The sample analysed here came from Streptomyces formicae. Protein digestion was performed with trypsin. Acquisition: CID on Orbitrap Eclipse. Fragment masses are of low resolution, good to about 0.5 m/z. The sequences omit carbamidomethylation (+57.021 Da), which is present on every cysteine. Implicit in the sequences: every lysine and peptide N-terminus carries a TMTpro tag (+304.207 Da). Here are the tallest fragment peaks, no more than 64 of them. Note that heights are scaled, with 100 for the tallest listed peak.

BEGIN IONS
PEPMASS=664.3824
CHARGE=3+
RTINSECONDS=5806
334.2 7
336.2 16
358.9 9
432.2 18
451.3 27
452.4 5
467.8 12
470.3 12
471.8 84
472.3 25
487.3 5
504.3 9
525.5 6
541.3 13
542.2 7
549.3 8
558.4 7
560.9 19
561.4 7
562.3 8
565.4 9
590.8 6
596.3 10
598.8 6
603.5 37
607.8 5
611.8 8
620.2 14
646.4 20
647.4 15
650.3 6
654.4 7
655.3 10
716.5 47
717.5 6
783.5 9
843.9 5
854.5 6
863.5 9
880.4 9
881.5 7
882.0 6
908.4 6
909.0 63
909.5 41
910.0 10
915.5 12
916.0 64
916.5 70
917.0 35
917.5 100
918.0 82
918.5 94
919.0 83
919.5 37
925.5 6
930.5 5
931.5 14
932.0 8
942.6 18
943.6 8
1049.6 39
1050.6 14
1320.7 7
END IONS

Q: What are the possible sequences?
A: GAAVLFADAAELAGVRR
Certainty: 0.99

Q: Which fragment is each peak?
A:
a1: 334.2
y6²⁺: 336.2
b5²⁺: 358.9
b7²⁺: 467.8
y4-NH3: 470.3
y9²⁺: 471.8
y4: 487.3
b3: 504.3
b8²⁺: 525.5
y5-NH3: 541.3
y5: 558.4
b9²⁺: 560.9
b10²⁺: 596.3
b4: 603.5
y6-NH3: 654.4
b5: 716.5
y7-NH3: 783.5
b6: 863.5
b16²⁺: 909.0
b7-H2O: 916.5
y9: 942.6
y9+i: 943.6
b8: 1049.6
b8+i: 1050.6
b11: 1320.7

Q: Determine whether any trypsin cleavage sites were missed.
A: The enzyme failed to cut after R16, giving a count of 1.